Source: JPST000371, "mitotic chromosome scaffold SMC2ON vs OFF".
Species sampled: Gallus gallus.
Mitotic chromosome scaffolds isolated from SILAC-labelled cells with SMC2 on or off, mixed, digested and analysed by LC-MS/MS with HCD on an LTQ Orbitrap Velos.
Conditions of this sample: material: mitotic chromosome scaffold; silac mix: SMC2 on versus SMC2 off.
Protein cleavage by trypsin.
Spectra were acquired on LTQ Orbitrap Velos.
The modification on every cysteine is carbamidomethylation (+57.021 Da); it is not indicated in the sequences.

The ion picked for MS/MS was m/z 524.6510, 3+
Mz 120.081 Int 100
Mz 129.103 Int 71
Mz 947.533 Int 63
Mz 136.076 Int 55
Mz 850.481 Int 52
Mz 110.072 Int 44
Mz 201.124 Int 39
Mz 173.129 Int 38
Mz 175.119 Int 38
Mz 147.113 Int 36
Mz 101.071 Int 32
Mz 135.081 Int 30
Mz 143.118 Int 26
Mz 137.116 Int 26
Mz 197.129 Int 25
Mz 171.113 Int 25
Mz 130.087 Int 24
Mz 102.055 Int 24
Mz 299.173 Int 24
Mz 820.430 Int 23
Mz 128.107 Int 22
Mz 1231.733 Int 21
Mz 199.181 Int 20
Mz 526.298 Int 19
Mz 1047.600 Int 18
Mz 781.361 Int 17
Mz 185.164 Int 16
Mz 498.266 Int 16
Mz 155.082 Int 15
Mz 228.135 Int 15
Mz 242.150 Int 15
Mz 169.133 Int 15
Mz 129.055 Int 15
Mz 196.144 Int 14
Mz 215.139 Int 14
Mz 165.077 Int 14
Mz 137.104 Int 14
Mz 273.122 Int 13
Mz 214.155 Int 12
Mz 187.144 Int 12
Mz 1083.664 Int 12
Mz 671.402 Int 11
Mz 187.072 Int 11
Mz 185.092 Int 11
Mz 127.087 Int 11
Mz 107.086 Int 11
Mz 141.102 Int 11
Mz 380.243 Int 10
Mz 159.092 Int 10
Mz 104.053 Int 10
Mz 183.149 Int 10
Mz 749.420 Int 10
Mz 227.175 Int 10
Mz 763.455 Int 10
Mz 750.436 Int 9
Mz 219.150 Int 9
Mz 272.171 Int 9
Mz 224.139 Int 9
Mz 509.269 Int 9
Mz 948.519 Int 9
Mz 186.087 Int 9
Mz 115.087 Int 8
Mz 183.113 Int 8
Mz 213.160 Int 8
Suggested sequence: no confident match
Measured neutral mass: 1570.931 Da